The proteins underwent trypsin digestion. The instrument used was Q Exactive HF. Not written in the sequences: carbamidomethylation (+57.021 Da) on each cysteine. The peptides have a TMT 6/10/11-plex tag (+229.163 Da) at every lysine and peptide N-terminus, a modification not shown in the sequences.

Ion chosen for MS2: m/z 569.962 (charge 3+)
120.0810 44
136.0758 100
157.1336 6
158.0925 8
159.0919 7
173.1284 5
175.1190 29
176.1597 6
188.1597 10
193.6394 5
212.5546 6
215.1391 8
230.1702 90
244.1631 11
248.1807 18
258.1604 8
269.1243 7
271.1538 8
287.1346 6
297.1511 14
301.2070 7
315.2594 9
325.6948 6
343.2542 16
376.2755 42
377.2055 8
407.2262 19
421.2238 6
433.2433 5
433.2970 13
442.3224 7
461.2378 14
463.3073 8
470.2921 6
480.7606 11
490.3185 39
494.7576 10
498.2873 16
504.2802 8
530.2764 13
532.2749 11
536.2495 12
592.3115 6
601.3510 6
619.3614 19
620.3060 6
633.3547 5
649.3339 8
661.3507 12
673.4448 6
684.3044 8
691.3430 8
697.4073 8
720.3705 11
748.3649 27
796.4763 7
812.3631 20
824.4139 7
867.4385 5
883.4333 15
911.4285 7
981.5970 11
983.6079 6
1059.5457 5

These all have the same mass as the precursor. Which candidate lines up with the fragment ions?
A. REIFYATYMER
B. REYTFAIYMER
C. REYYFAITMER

Answer: C

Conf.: 0.99
Peak identities:
136.08: imm Y
230.17: intact tag
120.08: imm F
175.12: y(1)
498.29: b(2)-NH3
530.28: b(6)²⁺
536.25: y(4)
661.35: b(3)-NH3
720.37: y(6)
494.76: b(5)²⁺
649.33: y(5)
258.16: b(2)²⁺
158.09: y(1)-NH3
824.41: b(4)-NH3
421.22: b(4)²⁺
287.13: y(2)-NH3
1059.55: b(6)
433.24: FAIT internal
867.44: y(7)
193.64: b(1)²⁺